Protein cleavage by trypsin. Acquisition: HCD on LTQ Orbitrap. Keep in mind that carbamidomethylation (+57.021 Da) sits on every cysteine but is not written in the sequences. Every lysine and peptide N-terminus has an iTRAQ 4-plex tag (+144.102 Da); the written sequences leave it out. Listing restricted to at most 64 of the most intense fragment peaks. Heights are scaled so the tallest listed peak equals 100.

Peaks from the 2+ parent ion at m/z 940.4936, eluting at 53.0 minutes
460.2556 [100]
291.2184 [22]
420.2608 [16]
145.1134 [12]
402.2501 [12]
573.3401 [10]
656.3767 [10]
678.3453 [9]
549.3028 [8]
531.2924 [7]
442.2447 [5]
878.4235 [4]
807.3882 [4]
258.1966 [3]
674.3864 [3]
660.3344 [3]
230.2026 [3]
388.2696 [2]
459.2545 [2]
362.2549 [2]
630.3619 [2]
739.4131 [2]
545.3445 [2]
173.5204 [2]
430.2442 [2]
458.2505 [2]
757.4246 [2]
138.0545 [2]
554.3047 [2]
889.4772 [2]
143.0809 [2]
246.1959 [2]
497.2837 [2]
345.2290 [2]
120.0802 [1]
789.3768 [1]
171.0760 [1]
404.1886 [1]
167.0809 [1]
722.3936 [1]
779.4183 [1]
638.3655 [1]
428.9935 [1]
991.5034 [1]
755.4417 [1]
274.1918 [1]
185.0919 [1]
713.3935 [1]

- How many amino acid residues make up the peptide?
  The peptide is 14 residues long.

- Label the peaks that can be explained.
  y1 +K at 291.2184, y2 +E at 420.2608, y3 +E at 549.3028, y4 +E at 678.3453, y5 +E at 807.3882, y6 +A at 878.4235, y7 +L at 991.5034, b1 +I at 258.1966, b2 +S at 345.2290, b3 +D at 460.2556, b4 +L at 573.3401, b5 +T at 674.3864, b7 +TN at 889.4772, y1-NH3 at 274.1918, y2-H2O at 402.2501, y3-H2O at 531.2924, y4-H2O at 660.3344, y5-H2O at 789.3768, b3-H2O at 442.2447, b5-H2O at 656.3767, b6-H2O at 757.4246, a1 at 230.2026, a4 at 545.3445

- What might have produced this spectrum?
  1. ISDLTTNLAEEEEK 99%

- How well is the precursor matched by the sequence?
  The calculated m/z equals 940.4906; accordingly, the error equals +3.2 ppm.

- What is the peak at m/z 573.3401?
  That peak, m/z 573.3401, is b4: the first 4 residues (ISDL), charge 1+.

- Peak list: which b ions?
  b1, b2, b3, b4, b5 and b7.

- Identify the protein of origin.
  Myosin-11 (MYH11, P35749), residues 1008 to 1021.